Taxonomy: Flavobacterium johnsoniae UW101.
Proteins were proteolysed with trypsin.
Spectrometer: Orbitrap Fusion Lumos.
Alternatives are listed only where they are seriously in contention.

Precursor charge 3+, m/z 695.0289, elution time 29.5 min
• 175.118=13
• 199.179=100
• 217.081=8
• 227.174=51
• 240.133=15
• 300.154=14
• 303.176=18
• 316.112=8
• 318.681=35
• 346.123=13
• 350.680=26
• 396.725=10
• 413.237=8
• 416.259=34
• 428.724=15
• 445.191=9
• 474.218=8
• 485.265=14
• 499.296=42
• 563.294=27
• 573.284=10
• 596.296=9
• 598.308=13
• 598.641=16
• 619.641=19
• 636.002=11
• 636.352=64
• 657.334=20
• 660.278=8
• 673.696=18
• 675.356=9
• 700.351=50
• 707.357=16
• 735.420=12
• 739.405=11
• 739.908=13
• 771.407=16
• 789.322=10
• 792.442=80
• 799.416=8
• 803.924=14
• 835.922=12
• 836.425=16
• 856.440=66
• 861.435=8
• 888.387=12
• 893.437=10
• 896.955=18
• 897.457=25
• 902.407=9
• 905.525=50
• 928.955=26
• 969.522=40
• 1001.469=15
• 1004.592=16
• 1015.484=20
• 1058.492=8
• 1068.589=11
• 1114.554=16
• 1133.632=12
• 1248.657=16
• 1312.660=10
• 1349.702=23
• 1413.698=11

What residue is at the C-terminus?
Arginine, i.e. R.

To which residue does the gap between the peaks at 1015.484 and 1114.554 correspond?
The observed gap, 99.070, agrees with the residue mass of valine (V), 99.068.

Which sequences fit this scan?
{"ILADEKTDEVLGVHM[Oxidation]IGAR": "almost certain"}

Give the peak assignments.
175.118 → y1
199.179 → a2
217.081 → int. TD
227.174 → b2
300.154 → int. LAD
303.176 → y3
316.112 → int. ADE
318.681 → y6-CH4SO 2+
346.123 → int. TDE
350.680 → y6 2+
396.725 → y8-CH4SO 2+
413.237 → b4
416.259 → y4
428.724 → y8 2+
445.191 → int. TDEV
474.218 → int. DEKT
485.265 → y9 2+
499.296 → y5-CH4SO
563.294 → y5
619.641 → y17 3+
636.352 → y6-CH4SO
657.334 → y18 3+
673.696 → parent-CH4SO 3+
675.356 → y13-CH4SO 2+
700.351 → y6
707.357 → y13 2+
735.420 → y7-CH4SO
739.405 → y14-CH4SO 2+
739.908 → y14-CH4SO 2+ isotope
771.407 → y14 2+
792.442 → y8-CH4SO
799.416 → y7
803.924 → y15-CH4SO 2+
835.922 → y15 2+
836.425 → y15 2+ isotope
856.440 → y8
861.435 → y16-CH4SO 2+
893.437 → y16 2+
896.955 → y17-CH4SO 2+
897.457 → y17-CH4SO 2+ isotope
905.525 → y9-CH4SO
928.955 → y17 2+
969.522 → y9
1004.592 → y10-CH4SO
1015.484 → b9
1068.589 → y10
1114.554 → b10
1133.632 → y11-CH4SO
1248.657 → y12-CH4SO
1312.660 → y12
1349.702 → y13-CH4SO
1413.698 → y13